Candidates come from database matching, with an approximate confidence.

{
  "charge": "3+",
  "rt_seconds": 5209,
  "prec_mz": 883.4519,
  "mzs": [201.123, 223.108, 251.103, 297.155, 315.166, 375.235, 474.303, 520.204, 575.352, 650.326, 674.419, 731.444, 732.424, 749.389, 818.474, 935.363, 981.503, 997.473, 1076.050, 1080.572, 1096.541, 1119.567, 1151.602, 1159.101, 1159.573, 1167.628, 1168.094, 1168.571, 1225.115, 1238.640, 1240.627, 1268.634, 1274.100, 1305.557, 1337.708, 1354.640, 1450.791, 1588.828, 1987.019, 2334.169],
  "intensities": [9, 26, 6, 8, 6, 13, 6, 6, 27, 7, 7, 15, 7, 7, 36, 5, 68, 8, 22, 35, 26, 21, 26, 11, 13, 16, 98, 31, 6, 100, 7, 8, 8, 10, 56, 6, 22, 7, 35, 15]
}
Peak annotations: 1238.64 [y12], 981.50 [y9], 1337.71 [y13], 818.47 [y8], 1987.02 [y19], 1080.57 [y10], 575.35 [y5], 1151.60 [y11], 223.11 [internal SY-CO], 1450.79 [y14], 731.44 [y7], 2334.17 [y22], 375.24 [y3], 201.12 [b2], 297.16 [b3-H2O], 674.42 [y6], 520.20 [internal PSYGD], 474.30 [y4], 315.17 [b3], 251.10 [internal SY]
Match: LSNPSYGDLNHLVSAVM[Dioxidation]SGVTVSLR 0.90
Chemical formula: C113H186N32O39S
Theoretical neutral mass: 2647.3276 Da
Precursor mass error: +2.4 ppm
Intensity explained: 62%
Cleavages seen: 15 of 24
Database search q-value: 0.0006
Neutral mass: 2647.334 Da

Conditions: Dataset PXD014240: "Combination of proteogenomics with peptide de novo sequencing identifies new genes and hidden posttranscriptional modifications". Sample: Sordaria macrospora. Experimental condition: strain: R19027 (wild type); genotype: wild type; genome: PRJNA391581; material: mycelium; time: 7 days; medium: BMM liquid medium; method: trypsin digestion, pH 8. Protease for the digest: trypsin.